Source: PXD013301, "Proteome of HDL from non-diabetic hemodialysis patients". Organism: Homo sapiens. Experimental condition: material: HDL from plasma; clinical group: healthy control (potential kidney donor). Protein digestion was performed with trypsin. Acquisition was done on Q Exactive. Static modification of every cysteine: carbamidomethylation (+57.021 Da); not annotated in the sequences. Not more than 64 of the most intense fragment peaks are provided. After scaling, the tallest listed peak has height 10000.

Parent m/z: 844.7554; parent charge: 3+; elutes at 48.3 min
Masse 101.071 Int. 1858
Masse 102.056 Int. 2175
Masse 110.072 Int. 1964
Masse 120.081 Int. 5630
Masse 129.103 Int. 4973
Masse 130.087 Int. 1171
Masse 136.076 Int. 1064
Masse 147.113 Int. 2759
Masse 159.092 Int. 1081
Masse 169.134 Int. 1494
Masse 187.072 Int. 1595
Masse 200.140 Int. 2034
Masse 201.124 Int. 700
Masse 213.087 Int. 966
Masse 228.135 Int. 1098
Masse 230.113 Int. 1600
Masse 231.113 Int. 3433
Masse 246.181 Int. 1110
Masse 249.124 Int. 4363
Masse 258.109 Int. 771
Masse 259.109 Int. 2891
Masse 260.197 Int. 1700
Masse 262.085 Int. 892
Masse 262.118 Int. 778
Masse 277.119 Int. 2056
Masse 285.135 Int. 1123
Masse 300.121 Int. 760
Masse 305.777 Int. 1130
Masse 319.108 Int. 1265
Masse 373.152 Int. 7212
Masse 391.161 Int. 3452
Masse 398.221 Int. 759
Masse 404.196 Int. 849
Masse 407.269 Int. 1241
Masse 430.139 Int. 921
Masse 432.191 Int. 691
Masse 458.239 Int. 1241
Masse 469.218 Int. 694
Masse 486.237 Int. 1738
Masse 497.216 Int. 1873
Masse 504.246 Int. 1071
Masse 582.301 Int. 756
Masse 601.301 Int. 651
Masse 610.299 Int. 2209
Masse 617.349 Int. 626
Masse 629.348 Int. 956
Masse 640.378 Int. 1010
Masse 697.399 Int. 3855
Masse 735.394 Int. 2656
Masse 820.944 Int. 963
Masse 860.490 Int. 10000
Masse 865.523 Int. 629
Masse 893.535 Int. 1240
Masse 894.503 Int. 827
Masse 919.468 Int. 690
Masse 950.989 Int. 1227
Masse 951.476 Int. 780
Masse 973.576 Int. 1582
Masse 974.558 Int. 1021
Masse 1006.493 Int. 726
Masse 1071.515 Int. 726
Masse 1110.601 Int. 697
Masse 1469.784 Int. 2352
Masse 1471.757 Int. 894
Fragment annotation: 101.071 -> immonium Q | 102.056 -> a1 | 110.072 -> immonium H | 120.081 -> immonium F | 129.103 -> y1-H2O | 130.087 -> y1-NH3 | 147.113 -> y1 | 200.140 -> int NL-CO | 213.087 -> int PD | 228.135 -> int NL | 249.124 -> a2 | 259.109 -> b2-H2O | 260.197 -> y2 | 262.085 -> int NM(ox) | 262.118 -> int FN | 277.119 -> b2 | 285.135 -> int FH | 319.108 -> int NM(ox)G | 373.152 -> b3-H2O | 391.161 -> b3 | 398.221 -> int FHI | 407.269 -> y3 | 432.191 -> int NM(ox)GL | 486.237 -> b4-H2O | 497.216 -> int PDFH | 504.246 -> b4 | 601.301 -> int PENLF | 610.299 -> int PDFHI | 629.348 -> y10²⁺ | 735.394 -> y12²⁺ | 860.490 -> y7 | 950.989 -> y16²⁺ | 973.576 -> y8 | 1006.493 -> y17-NH3²⁺ | 1469.784 -> y12
Candidate: EFNLQNM(ox)GLPDFHIPENLFLK (0.99)
Chemical formula: C117H174N28O33S | Intensity explained: 71% | Bonds covered: 11 of 20 | From protein: Apolipoprotein B-100 (APOB, P04114) | Residues: 1260-1280 | Species: Homo sapiens